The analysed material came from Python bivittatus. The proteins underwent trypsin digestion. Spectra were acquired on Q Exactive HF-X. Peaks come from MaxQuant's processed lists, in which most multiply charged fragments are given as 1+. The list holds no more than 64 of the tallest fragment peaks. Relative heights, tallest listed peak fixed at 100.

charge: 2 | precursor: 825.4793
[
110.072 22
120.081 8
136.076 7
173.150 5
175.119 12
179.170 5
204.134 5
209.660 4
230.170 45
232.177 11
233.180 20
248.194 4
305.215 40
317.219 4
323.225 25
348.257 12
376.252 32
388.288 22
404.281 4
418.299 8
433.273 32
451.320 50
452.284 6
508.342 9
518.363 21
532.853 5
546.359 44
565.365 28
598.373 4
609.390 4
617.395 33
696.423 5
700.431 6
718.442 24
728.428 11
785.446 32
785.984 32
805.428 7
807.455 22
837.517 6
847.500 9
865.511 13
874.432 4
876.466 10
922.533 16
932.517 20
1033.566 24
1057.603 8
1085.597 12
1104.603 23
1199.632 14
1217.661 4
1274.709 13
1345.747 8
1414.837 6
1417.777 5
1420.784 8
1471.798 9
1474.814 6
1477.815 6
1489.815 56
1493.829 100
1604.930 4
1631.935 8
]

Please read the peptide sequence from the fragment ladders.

Converting the precursor at m/z 825.4793 (2+) to neutral mass gives 1648.944 Da.

The y-ion series, read from the C-terminus, with a start of 19.018 (water plus a proton):
y1 451.320: +432.302 = K(+304.21)
y2 565.365: +114.045 = N
y3 728.428: +163.063 = Y
y4 785.446: +57.018 = G
y5 932.517: +147.071 = F
y6 1033.566: +101.049 = T
y7 1104.603: +71.037 = A
y9 1274.709: +170.106 = possibly A + V, or G + L/I
From: last y ion; to: whole peptide (MH+); difference: 375.24 = A with the terminal +304.21

Take a proton (1.007) as the start and read the b series from the N-terminus:
b1 376.252: +375.245 = A with the terminal +304.21
b2 433.273: +57.021 = G
b3 546.359: +113.086 = L/I
b4 617.395: +71.036 = A
b5 718.442: +101.047 = T
b6 865.511: +147.069 = F
b7 922.533: +57.022 = G
b8 1085.597: +163.064 = Y
b9 1199.632: +114.035 = N
From the last b ion to the whole peptide (MH+, less water): 432.31 = K(+304.21)

The peptide comes out as [TMTpro]-AGIATFGYNK[TMTpro], calculated mass 1648.943 Da. The steps do not tell L from I, so the letters chosen there are not shown by the ladders.

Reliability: very high
Interpreted peaks:
120.081,immonium F
136.076,immonium Y
305.215,cleaved tag
348.257,a1
376.252,b1
433.273,b2
451.320,y1
518.363,a3
546.359,b3
565.365,y2
617.395,b4
700.431,b5-H2O
718.442,b5
728.428,y3
785.446,y4
837.517,a6
847.500,b6-H2O
865.511,b6
922.533,b7
932.517,y5
1033.566,y6
1057.603,a8
1085.597,b8
1104.603,y7
1199.632,b9
1274.709,y9